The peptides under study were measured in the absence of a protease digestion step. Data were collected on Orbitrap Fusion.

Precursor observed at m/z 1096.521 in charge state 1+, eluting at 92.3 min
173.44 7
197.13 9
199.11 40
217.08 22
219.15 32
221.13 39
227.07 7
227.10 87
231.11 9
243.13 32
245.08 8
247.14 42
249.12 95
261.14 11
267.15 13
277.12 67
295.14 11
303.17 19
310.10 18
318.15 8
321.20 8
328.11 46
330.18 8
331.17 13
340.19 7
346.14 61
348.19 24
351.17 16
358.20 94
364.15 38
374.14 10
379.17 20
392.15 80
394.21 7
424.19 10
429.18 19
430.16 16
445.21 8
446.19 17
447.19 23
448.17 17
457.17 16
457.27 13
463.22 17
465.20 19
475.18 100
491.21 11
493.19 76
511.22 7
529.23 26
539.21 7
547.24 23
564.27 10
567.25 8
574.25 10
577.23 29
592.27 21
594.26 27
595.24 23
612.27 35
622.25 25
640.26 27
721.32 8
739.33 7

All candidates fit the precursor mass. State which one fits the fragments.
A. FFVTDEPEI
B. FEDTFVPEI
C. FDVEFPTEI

The peptide is FEDTFVPEI (B). Looking at matched b and y ions, we get 5 for A, 8 for B and 2 for C.

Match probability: 0.99
Peak annotations:
| m/z | ion |
|---|---|
| 261.14 | y(2) |
| 358.20 | y(3) |
| 457.27 | y(4) |
| 277.12 | b(2) |
| 392.15 | b(3) |
| 493.19 | b(4) |
| 640.26 | b(5) |
| 739.33 | b(6) |
| 243.13 | y(2)-H2O |
| 340.19 | y(3)-H2O |
| 475.18 | b(4)-H2O |
| 622.25 | b(5)-H2O |
| 721.32 | b(6)-H2O |
| 249.12 | a(2) |
| 364.15 | a(3) |
| 465.20 | a(4) |
| 612.27 | a(5) |
| 330.18 | TFV-H2O internal |
| 348.19 | TFV internal |
| 463.22 | DTFV internal |